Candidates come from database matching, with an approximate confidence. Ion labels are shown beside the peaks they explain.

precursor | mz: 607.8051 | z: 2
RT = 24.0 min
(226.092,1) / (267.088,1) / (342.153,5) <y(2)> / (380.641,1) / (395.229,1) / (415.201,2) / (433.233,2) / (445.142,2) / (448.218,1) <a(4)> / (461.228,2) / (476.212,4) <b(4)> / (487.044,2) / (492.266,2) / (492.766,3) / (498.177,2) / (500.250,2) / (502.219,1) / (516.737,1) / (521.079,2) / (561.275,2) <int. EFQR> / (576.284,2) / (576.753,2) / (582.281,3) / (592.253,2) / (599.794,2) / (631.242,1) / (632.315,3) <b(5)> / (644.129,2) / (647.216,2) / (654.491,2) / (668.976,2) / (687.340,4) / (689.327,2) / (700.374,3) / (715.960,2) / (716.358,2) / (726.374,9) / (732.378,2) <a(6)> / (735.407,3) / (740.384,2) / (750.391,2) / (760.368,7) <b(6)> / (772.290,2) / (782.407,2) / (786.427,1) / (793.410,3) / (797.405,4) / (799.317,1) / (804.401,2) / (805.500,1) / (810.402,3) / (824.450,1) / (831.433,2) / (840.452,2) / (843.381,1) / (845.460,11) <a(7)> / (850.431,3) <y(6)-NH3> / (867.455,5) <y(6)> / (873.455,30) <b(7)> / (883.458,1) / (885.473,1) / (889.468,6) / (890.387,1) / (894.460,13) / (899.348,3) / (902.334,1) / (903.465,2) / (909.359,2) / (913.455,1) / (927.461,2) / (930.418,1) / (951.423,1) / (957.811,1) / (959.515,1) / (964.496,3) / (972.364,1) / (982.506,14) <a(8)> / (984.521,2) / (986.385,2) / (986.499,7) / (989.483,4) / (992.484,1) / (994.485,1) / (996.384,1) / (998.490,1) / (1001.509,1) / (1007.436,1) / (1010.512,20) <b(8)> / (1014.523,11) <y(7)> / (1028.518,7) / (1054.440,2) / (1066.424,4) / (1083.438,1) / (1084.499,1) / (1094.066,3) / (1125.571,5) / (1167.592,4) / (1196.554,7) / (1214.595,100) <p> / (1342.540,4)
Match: AEFQRQLHW
Estimated confidence: 0.99
Modified residues: none
Matched intensity: 51%
Bonds covered: 7 of 8
Taxon: Homo sapiens
Observed mass: 1213.596 Da
Residues the ladder does not order: A1-E2

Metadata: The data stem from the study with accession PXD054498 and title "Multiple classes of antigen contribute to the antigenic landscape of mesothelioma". In terms of species, the sample is from Homo sapiens. Sample details: material: pleural effusion cells; clinical group: epithelioid malignant pleural mesothelioma; extract: HLA class I peptides (W6/32 immunoprecipitation). Take into account that no protease digestion was applied to these peptides. The measurements were made on Bruker Daltonics timsTOF series.